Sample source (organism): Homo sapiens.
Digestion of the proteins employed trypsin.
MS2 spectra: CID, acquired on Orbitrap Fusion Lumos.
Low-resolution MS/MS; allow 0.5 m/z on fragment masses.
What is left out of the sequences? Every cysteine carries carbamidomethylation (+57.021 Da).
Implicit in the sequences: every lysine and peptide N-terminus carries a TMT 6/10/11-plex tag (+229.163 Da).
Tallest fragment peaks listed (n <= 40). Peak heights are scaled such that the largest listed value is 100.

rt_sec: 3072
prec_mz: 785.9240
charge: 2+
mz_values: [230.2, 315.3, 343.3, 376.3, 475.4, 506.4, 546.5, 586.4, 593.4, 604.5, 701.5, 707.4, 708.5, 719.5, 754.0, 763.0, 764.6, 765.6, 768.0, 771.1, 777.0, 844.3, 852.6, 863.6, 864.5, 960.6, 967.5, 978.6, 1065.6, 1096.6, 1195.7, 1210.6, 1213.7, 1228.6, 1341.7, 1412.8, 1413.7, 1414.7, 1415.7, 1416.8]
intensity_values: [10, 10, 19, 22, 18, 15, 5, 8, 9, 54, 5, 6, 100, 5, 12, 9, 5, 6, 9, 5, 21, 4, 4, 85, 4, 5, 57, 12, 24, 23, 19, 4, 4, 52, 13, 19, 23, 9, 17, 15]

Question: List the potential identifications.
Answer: IYSDGSDEVK, probability 99%

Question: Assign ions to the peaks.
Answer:
315.3  a1
343.3  b1
376.3  y1
475.4  y2
506.4  b2
586.4  y3-H2O
593.4  b3
604.5  y3
701.5  y4-H2O
708.5  b4
719.5  y4
765.6  b5
777.0  precursor-H2O++
852.6  b6
863.6  y6
864.5  y6 13C
960.6  y7-H2O
967.5  b7
978.6  y7
1065.6  y8
1096.6  b8
1195.7  b9
1210.6  y9-H2O
1228.6  y9

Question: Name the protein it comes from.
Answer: Protein SGT1 homolog (SUGT1, Q9Y2Z0), residues 316 to 325.

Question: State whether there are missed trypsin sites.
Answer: Count: 0.

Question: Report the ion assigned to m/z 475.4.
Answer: At m/z 475.4: y2, corresponding to the last 2 residues (VK), charge 1+.